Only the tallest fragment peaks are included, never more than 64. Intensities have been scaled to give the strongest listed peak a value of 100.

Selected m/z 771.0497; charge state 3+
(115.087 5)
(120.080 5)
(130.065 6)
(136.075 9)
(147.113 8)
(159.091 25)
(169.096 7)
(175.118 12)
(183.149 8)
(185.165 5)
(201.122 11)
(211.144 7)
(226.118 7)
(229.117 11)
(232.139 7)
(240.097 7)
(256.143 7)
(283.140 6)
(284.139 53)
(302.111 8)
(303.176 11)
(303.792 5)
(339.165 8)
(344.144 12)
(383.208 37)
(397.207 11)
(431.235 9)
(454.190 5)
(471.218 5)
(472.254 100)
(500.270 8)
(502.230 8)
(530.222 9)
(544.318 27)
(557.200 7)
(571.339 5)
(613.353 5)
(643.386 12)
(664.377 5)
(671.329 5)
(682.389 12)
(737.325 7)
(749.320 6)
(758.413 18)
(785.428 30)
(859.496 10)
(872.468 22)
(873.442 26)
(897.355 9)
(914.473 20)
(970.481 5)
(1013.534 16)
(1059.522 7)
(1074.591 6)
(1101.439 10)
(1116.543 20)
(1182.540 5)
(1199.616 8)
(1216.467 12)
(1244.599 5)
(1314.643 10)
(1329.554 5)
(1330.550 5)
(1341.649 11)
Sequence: EGTLVLNQDPQGWDDVLQAGR (very strong, 99%)
Mods: none; Elemental formula: C99H155N29O35; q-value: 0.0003; Protein match: E3 ubiquitin-protein ligase parkin (LOC116296685, A0A6P8I6F2); Protein positions: 147-167; Order taken from the database: E1-V5, N7-D9
Peak annotations: 544.318 y5; 873.442 y8; 159.091 imm. W; 1116.543 y10; 758.413 y7; 175.118 y1; 643.386 y6; 1341.649 y12; 303.176 y3; 431.235 y4; 500.270 b5; 232.139 y2; 1059.522 y9; 283.140 internal PQG; 471.218 internal LNQD; 613.353 b6; 671.329 y12²⁺; 1244.599 y11; 970.481 b9

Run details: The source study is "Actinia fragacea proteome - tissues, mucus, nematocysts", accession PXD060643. The sample is from Actinia fragacea. The proteins had been digested by trypsin. Instrument: Q Exactive HF.